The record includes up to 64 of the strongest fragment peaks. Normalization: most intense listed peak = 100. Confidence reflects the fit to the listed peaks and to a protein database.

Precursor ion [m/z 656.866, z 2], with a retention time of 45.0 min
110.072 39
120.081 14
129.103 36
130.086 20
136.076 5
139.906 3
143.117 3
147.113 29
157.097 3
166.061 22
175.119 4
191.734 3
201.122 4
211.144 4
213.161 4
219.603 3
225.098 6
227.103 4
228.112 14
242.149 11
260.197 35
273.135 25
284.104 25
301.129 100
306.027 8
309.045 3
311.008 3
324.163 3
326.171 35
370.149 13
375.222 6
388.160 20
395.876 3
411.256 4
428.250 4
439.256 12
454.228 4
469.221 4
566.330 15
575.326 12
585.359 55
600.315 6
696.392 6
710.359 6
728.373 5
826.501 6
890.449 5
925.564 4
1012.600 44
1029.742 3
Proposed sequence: YHSVLQPLDIK - 99%
Bond coverage: 9 of 10
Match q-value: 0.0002
Protein: D-amino-acid oxidase (DAO, P14920)
Position in protein: 23-33
Precursor neutral mass: 1311.717 Da
Stretches of unproven order: P7-L8
Peak assignments:
* 147.11 = y1
* 260.20 = y2
* 375.22 = y3
* 585.36 = y5
* 826.50 = y7
* 925.56 = y8
* 1012.60 = y9
* 575.33 = y10^2
* 301.13 = b2
* 388.16 = b3
* 600.32 = b5
* 728.37 = b6
* 129.10 = y1-18
* 130.09 = y1-17
* 696.39 = y6-17
* 566.33 = y10-18^2
* 370.15 = b3-18
* 469.22 = b4-18
* 710.36 = b6-18
* 273.14 = a2
* 211.14 = internal PL
* 213.16 = internal VL
* 225.10 = internal HS
* 242.15 = internal LQ
* 324.16 = internal HSV
* 326.17 = internal PLD
* 428.25 = internal SVLQ
* 439.26 = internal PLDI
* 454.23 = internal QPLD
* 110.07 = Imm-H
* 136.08 = Imm-Y

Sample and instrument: Biological source: Homo sapiens. Recorded for this sample: run type: fraction series; material: kidney cortex biopsy, pooled; fraction: gel slice 16. Enzyme used for proteolysis: trypsin. The mass spectrometer used for acquisition was Q Exactive HF.